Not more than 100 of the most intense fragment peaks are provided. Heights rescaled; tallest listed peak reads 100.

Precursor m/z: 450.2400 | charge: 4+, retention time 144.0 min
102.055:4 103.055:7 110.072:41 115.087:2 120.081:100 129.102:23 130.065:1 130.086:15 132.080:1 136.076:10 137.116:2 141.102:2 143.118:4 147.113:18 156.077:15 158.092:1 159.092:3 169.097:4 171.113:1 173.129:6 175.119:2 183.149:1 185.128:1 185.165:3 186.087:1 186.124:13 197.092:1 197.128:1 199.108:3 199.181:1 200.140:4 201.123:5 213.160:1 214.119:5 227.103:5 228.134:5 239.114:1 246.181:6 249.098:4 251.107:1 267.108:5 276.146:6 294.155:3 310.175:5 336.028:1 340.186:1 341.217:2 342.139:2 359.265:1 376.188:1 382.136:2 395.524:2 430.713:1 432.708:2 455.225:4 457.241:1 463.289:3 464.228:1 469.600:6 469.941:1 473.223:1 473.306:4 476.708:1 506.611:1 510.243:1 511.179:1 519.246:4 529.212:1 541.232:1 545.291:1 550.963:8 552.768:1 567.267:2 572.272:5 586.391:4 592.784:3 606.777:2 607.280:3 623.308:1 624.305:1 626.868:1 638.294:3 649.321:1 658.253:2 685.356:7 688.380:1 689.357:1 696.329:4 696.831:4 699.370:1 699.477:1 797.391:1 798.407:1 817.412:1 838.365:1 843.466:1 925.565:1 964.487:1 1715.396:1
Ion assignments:
ion	m/z
y1+	147.113
y2+	246.181
y3+	359.265
y4+	473.306
y5+	586.391
y6+	699.477
y8+	925.565
y8++	463.289
y12+++	469.600
y14+++	550.963
b4+	529.212
b5+	658.253
b10++	606.777
y1-H2O+	129.102
y1-NH3+	130.086
y11-NH3++	626.868
b8-H2O++	476.708
b9-H2O++	541.232
b14-H2O++	817.412
internal LV-CO	185.165
internal PE-CO	199.108
internal LN-CO	200.140
internal LV	213.160
internal PE	227.103
internal LN	228.134
internal EH-CO	239.114
internal EH-H2O	249.098
internal EH	267.108
internal PEI	340.186
internal ILN	341.217
internal DEH	382.136
internal DEHQ(+0.98)	511.179
imm. E	102.055
imm. H	110.072
imm. F	120.081
Peptide candidates:
- FDEHQ(+0.98)SKPEILNLVK | confident, 98%
PTMs: deamidation on Q5
Elemental formula: C81H128N20O26
Mass error: +0.0 ppm
Matched intensity: 61%
Protein match: Collagen alpha-3(VI) chain (COL6A3, P12111)
Protein positions: 890-904
Organism: Homo sapiens
Measured neutral mass: 1796.931 Da
Order taken from the database: D2-E3, S6-K7, P8-E9

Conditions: Organism(s): Homo sapiens. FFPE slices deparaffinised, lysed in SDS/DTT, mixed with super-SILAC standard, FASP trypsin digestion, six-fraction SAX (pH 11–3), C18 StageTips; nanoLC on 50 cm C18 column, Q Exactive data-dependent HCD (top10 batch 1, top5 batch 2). Conditions of this sample: material: formalin-fixed paraffin-embedded tumor tissue; clinical group: diffuse large B-cell lymphoma; mixed: patient tumor and super-SILAC cell line standard; extract: tryptic peptides, strong anion exchange fractionation. The protease used was trypsin. These are HCD spectra.